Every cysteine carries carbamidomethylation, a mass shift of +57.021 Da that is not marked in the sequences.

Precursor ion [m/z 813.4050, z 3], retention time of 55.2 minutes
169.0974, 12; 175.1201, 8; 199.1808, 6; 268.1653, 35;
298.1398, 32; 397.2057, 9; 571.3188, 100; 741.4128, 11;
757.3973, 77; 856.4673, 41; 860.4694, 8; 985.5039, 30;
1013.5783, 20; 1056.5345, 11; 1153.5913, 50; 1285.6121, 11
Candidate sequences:
1. ATIVDQLWDNEPAEVWPAVER (highly likely, 90%)
Modifications: none | Elemental formula: C110H164N28O35 | Matched intensity: 93% | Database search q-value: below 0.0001 | Residues the ladder does not order: A1-L7, W8-E11, P17-E20
Fragment annotation: 169.0974 = PA internal, 175.1201 = y1, 268.1653 = b3-H2O, 298.1398 = EPA internal, 397.2057 = PAEV internal, 571.3188 = y5, 741.4128 = b7, 757.3973 = y6, 856.4673 = y7, 985.5039 = y8, 1056.5345 = y9, 1153.5913 = y10, 1285.6121 = b11

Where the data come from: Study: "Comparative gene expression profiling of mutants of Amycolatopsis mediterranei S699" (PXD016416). Sampled organism(s): Amycolatopsis mediterranei S699. Conditions of this sample: material: cells. Digested with trypsin. The measurements were made on Q Exactive.